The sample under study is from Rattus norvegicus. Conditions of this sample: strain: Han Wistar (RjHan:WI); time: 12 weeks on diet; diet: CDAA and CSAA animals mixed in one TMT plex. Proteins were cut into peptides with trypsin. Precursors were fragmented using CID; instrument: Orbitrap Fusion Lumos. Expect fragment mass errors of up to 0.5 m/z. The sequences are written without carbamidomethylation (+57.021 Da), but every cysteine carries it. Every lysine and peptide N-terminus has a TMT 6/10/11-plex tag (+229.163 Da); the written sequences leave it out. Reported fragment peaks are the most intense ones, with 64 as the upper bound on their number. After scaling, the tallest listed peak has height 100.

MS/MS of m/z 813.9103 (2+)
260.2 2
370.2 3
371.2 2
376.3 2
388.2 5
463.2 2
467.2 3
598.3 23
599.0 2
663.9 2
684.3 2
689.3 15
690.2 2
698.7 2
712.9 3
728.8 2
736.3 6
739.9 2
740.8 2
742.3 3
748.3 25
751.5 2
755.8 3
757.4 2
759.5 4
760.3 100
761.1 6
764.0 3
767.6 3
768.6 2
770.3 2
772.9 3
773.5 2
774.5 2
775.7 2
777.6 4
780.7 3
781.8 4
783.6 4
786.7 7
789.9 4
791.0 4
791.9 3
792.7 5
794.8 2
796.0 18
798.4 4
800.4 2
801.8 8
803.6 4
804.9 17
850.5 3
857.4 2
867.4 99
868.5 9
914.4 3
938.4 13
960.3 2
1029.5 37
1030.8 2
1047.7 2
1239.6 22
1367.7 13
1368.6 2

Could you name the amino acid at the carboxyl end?
Residue: leucine or isoleucine (L/I).

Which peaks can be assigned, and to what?
260.2 → y2
370.2 → y3-H2O
388.2 → y3
598.3 → y5
689.3 → b4
690.2 → b4 isotope
742.3 → b5-H2O
760.3 → b5
770.3 → y7
804.9 → p-H2O(2+)
857.4 → b6
867.4 → y8
868.5 → y8 isotope
914.4 → b7
938.4 → y9
1029.5 → b8
1239.6 → b10
1367.7 → b11
1368.6 → b11 isotope

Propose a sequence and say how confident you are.
SQDEAPGDPIQQL
Certainty: 99%
Also possible: none close